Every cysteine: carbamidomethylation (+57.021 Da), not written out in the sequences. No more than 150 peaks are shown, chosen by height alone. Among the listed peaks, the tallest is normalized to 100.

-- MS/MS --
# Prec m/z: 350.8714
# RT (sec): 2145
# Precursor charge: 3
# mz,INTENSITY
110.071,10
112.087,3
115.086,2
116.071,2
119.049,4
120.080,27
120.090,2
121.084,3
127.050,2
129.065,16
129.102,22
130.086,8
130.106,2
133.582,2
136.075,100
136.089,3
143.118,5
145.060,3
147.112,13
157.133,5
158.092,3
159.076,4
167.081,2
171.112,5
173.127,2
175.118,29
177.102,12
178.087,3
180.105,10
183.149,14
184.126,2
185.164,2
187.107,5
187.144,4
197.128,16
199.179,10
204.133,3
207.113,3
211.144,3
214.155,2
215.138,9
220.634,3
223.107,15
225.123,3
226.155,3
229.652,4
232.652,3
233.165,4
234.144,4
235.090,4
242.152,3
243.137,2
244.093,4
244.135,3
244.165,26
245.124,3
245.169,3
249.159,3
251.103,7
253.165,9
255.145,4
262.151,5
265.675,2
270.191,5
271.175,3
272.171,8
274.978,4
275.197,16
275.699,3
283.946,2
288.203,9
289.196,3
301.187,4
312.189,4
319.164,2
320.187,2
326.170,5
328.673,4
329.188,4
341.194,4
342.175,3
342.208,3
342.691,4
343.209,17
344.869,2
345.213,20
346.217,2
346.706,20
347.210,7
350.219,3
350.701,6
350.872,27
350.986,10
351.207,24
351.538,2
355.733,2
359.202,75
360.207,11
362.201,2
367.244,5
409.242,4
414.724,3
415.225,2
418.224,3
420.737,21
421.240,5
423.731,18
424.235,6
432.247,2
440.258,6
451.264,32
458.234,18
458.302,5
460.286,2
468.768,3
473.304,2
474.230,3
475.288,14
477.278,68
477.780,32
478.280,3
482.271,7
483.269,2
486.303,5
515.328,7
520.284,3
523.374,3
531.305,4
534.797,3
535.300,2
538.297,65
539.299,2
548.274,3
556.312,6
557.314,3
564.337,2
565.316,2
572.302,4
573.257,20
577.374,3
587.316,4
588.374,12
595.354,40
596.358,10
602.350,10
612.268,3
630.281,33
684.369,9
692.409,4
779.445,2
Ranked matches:
#1 PLRPLDPSR [near certain, 99%]
PTMs: none
Molecular formula: C46H79N15O13
Calculated monoisotopic mass: 1049.5982 Da
Precursor error: -5.5 ppm
Explained intensity: 32%
Measured neutral mass: 1049.592 Da
Matched peaks: y1 at 175.118; y2 at 262.151; y3 at 359.202; y3++ at 180.105; y4 at 474.230; y5 at 587.316; y6 at 684.369; y6++ at 342.691; y7++ at 420.737; y8++ at 477.278; b2 at 211.144; b3 at 367.244; b3++ at 184.126; b4++ at 232.652; b5 at 577.374; b5++ at 289.196; b6 at 692.409; b6++ at 346.706; y1-NH3 at 158.092; y2-NH3 at 245.124; y3-H2O at 341.194; y3-NH3 at 342.175; y8-NH3++ at 468.768; a2 at 183.149; prec-H2O+++ at 344.869; prec+++ at 350.872; int. PLD at 326.170; int. RPLD at 482.271; imm(R-NH3) at 112.087; b6++ isotope at 347.210; prec+++ isotope at 351.207; prec+++ 2nd isotope at 351.538; y3 isotope at 360.207; y7++ isotope at 421.240; y8++ isotope at 477.780; y8++ 2nd isotope at 478.280; int. RPLD isotope at 483.269

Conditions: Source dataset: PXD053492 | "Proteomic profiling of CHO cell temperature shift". The material is from Cricetulus griseus. Conditions of this sample: strain: CHO-K1 (monoclonal antibody producing); material: cells; medium: SFM-II; treatment: temperature shift to 31 °C. The digestion used trypsin. The instrument was Orbitrap Eclipse, and the fragmentation method was HCD.